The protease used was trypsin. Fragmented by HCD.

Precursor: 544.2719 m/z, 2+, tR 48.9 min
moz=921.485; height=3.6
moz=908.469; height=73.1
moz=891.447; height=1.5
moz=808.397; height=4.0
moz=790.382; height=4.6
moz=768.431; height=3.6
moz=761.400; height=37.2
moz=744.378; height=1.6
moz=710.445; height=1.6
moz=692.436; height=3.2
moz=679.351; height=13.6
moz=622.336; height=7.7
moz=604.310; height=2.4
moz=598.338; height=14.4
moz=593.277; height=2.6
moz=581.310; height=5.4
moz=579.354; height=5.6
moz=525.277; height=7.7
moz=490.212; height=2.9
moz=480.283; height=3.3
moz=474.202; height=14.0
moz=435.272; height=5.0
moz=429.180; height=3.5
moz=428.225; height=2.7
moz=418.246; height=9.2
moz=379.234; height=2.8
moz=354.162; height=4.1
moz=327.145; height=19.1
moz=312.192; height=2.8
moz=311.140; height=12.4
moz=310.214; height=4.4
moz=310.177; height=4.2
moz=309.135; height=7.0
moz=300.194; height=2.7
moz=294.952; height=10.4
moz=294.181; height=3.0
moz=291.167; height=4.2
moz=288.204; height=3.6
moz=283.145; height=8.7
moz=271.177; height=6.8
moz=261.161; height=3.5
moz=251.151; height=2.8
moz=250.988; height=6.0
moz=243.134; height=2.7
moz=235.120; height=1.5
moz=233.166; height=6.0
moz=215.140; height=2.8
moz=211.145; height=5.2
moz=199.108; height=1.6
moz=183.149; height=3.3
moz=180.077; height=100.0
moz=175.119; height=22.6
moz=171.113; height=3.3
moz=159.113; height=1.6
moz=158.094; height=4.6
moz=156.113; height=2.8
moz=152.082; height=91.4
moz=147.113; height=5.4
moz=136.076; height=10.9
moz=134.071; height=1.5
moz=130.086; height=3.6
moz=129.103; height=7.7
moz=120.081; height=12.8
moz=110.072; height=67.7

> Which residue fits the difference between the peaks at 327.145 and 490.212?
The gap amounts to 163.067; the matching residue is tyrosine (Y) at residue mass 163.063.

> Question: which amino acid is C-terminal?
R, that is, arginine.

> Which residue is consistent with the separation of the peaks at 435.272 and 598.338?
The gap comes to 163.066. The residue that fits is tyrosine (Y), residue mass 163.063.

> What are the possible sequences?
[+42.0106]-HFYYFIR - 99%

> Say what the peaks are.
imm(H) (110.072), imm(F) (120.081), imm(Y) (136.076), a1 (152.082), y1-17 (158.094), y1 (175.119), b1 (180.077), int(FI-28) (233.166), int(FI) (261.161), y2-17 (271.177), int(FY-28) (283.145), y2 (288.204), b2-18 (309.135), int(FY) (311.140), b2 (327.145), y3-17 (418.246), y3 (435.272), int(FYY) (474.202), b3 (490.212), y4-17 (581.310), y4 (598.338), y5-17 (744.378), y5 (761.400), y6-17 (891.447), y6 (908.469)